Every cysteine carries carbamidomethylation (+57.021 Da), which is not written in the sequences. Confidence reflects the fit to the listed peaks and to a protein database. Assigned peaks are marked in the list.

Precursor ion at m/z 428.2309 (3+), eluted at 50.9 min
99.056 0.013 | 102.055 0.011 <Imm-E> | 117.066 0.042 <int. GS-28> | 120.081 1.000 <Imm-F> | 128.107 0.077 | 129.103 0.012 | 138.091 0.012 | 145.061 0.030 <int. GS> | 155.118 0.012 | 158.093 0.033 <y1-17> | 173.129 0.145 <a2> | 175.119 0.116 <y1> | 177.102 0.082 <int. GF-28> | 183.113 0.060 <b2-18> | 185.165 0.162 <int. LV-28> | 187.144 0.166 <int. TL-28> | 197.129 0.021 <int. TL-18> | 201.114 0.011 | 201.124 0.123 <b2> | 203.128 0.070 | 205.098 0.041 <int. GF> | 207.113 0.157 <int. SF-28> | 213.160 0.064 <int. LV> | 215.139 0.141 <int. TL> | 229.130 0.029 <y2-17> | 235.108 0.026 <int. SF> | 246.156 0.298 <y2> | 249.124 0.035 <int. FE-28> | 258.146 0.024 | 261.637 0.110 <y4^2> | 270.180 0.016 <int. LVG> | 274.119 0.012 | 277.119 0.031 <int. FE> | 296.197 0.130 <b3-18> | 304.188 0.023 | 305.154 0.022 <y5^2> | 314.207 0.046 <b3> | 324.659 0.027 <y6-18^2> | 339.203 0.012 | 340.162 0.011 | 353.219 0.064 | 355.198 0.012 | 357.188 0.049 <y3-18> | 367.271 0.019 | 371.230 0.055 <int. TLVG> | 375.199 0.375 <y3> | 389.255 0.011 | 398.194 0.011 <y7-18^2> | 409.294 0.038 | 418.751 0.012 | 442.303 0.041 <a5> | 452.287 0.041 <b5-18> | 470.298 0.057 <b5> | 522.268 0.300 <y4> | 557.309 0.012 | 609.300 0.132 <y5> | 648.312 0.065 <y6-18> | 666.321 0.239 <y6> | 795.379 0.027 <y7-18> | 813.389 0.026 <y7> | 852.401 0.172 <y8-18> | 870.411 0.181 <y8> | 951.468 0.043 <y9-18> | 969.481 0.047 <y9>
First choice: VTLVGFGSFEAR
Confidence in the match: firm
PTMs: none | Elemental formula: C59H91N15O17 | Calculated monoisotopic mass: 1281.6717 Da | Precursor mass error: -0.7 ppm | Matched intensity: 92% | Backbone bonds with an ion: 10 of 11 | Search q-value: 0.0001 | Protein: DNA-binding protein HU (hup, P73418) | Protein positions: 48-59 | Species: Synechocystis sp. | Precursor neutral mass: 1281.671 Da | Order not fixed by the main ion series: V1-T2

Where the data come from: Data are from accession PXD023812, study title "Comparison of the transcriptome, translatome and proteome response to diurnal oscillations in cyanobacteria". In terms of species, the sample is from Synechocystis sp. PCC 6803 substr. GT-I. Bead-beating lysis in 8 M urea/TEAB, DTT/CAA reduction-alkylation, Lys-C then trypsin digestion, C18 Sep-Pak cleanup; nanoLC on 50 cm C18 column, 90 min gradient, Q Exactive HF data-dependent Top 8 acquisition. Protease for the digest: trypsin. Spectra were recorded on Q Exactive HF using HCD fragmentation.